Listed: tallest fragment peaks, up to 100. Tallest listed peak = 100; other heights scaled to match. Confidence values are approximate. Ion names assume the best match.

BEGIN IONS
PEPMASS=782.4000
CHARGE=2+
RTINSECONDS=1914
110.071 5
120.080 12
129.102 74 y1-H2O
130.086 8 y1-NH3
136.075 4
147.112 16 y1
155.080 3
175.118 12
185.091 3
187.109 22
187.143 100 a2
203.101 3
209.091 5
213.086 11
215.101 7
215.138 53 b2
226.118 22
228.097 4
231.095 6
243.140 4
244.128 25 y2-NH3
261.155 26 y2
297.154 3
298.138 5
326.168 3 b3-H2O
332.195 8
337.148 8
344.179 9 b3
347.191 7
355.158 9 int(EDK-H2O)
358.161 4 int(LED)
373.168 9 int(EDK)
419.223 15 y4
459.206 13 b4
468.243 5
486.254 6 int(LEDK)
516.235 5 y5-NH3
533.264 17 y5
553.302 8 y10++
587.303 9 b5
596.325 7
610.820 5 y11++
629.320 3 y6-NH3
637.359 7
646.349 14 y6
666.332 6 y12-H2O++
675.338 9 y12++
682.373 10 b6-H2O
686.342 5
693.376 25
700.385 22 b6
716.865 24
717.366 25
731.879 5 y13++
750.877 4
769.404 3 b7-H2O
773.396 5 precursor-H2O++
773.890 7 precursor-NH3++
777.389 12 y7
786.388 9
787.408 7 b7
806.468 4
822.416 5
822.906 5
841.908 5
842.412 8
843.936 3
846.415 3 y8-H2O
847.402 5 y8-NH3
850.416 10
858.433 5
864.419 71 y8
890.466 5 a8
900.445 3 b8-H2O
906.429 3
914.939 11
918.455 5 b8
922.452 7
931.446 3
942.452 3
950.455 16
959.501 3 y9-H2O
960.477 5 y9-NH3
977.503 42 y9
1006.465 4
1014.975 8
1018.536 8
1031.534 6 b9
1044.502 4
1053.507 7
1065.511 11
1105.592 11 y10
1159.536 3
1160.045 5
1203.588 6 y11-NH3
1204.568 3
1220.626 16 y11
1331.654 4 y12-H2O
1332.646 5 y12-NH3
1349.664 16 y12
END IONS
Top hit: TLEDKISMLNSANK
Confidence: 0.99
Not ruled out: none close
Molecular formula: C65H114N18O24S
Calculated monoisotopic mass: 1562.7974 Da
Precursor mass error: -7.6 ppm
Explained intensity: 64%
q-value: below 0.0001
Observed mass: 1562.785 Da
Order not fixed by the main ion series: S11-A12

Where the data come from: The protease used was trypsin. Mass spectrometer Orbitrap Exploris 480, fragmentation HCD.